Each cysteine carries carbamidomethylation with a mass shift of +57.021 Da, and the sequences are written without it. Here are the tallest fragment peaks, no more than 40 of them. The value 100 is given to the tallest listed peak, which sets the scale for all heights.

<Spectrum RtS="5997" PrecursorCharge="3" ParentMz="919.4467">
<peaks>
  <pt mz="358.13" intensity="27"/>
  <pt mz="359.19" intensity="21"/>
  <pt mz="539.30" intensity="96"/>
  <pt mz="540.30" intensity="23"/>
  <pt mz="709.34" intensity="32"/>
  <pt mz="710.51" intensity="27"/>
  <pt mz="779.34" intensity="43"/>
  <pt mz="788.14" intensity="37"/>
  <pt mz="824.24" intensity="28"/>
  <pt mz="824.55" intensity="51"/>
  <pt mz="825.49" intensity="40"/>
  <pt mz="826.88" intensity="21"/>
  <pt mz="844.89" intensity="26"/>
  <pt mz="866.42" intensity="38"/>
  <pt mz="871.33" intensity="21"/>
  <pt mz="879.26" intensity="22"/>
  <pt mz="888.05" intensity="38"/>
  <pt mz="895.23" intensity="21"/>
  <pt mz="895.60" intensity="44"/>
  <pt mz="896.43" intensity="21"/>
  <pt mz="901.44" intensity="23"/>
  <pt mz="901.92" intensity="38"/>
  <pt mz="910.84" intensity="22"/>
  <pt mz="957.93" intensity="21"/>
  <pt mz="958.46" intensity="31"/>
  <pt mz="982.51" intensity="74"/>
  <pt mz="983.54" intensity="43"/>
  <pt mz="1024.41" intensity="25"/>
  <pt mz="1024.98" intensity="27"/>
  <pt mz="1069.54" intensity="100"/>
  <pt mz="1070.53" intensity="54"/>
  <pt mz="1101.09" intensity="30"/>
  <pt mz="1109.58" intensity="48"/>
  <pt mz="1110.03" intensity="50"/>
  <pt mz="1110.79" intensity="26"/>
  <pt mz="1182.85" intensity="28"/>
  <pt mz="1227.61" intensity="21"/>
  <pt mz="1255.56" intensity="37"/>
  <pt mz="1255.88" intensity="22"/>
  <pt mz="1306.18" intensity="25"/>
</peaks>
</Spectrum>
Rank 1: SNGEIVSIGRDDSMLISSADGIYQTK
Confidence: probable
Modifications: none; Precursor mass error: -5.5 ppm; Backbone bonds with an ion: 8 of 25; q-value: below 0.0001; Species: Prymnesium parvum; Precursor neutral mass: 2755.318 Da; Order not shown by the fragments: S1-L15, G21-I22, Y23-Q24, T25-K26
Peak assignments:
539.30 → y4+
709.34 → y6+
824.55 → y7+
895.60 → y8+
982.51 → y9+
1069.54 → y10+
788.14 → b15++
844.89 → b16++
888.05 → b17++
1024.98 → b20++
1110.03 → b22++
1255.56 → b24++
358.13 → y3-H2O+
957.93 → b19-H2O++
1182.85 → y11+ or b23-NH3++
540.30 → y4+ M+1
896.43 → y8+ M+1
983.54 → y9+ M+1
1070.53 → y10+ M+1

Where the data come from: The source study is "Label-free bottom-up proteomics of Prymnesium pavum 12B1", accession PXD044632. The origin of the sample is Prymnesium parvum. Sample conditions: strain: 12B1; material: lyophilized cell pellet; extract: tryptic peptides (urea/SDS lysate). The peptides result from digestion with trypsin. Setup: Orbitrap Fusion, CID. Fragments were measured at unit resolution, so match them within 0.5 m/z.